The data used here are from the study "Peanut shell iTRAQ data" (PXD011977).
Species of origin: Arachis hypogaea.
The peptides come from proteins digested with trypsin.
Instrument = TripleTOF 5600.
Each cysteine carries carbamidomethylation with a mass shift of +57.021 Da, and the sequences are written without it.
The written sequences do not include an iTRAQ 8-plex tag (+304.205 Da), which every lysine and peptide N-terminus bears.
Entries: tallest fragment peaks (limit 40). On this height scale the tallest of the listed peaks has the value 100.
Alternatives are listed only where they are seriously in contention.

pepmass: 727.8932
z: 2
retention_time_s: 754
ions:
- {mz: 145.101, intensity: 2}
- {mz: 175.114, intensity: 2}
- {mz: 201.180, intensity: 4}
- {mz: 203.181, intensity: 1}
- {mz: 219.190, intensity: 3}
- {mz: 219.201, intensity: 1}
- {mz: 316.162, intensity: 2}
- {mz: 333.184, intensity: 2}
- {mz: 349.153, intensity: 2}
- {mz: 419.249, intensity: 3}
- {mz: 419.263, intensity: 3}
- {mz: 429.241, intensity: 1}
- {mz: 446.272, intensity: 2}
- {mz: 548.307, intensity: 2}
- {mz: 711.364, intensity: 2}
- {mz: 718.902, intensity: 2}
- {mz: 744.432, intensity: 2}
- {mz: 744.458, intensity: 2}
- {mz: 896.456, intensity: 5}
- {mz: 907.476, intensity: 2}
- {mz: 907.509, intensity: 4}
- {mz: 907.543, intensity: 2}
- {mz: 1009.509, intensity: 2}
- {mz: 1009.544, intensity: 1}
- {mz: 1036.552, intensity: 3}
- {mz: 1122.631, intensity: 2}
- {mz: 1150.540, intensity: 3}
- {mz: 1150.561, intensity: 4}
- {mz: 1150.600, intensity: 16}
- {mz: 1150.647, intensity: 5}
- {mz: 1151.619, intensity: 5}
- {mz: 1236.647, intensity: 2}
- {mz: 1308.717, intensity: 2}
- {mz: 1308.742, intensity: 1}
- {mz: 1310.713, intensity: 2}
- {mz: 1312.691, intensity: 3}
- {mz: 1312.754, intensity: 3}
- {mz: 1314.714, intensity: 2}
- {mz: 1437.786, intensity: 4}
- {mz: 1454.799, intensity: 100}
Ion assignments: [(333.184, "y3"), (446.272, "y4"), (744.432, "y7"), (907.509, "y8"), (1036.552, "y9"), (419.249, "b1"), (548.307, "b2"), (711.364, "b3"), (896.456, "b5"), (1009.509, "b6"), (1122.631, "b7"), (316.162, "y3-NH3"), (429.241, "y4-NH3"), (718.902, "precursor-H2O++"), (1454.799, "precursor")]
Matches:
1. NEYGQIIGTR - very strong
Modifications: only the fixed ones | Share of listed intensity explained: 64% | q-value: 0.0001 | From protein: Chlorophyll a-b binding protein, chloroplastic (Ahy_A10g049736, A0A444X279) | Protein's organism: Arachis hypogaea | Neutral mass: 1453.772 Da